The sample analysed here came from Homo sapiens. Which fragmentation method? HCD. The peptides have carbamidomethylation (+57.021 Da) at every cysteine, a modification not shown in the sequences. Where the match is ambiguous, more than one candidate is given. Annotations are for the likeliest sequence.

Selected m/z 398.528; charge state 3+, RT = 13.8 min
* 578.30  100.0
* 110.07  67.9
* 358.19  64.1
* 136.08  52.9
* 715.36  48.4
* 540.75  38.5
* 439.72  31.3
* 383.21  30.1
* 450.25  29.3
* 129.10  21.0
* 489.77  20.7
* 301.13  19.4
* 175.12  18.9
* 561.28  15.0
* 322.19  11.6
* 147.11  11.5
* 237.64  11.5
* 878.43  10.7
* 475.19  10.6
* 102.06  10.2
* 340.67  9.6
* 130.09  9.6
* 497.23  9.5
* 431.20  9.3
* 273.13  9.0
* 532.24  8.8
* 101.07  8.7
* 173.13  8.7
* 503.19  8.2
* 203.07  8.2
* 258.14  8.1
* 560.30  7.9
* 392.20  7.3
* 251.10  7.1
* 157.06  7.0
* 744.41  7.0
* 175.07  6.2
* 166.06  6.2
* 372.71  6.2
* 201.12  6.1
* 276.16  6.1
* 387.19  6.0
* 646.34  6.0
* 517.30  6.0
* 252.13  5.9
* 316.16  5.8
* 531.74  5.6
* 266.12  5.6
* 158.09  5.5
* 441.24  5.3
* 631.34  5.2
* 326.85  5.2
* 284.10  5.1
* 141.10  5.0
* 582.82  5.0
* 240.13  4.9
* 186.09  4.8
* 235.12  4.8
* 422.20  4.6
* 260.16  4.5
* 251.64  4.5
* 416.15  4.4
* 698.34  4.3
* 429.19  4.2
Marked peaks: y1 175.12; y2 322.19; y3 450.25; y4 578.30; y5 715.36; y5++ 358.19; y6 878.43; y6++ 439.72; y7++ 497.23; y8++ 540.75; b2 201.12; y1-NH3 158.09; y4-H2O 560.30; y4-NH3 561.28; y5-NH3 698.34; y6-NH3++ 431.20; y8-H2O++ 531.74; y8-NH3++ 532.24; a2 173.13; SD-CO internal 175.07; SD internal 203.07; HQ internal 266.12; YH-CO internal 273.13; YH internal 301.13; DYH internal 416.15; YHQ internal 429.19; SDYH internal 503.19; immonium Q 101.07; immonium H 110.07; immonium Y 136.08
Interpretation: ISDYHQQFR (confidence 99%)
PTMs: none | Calculated mass: 1192.5625 Da | Intensity explained: 69% | Observed mass: 1192.562 Da | Stretches of unproven order: none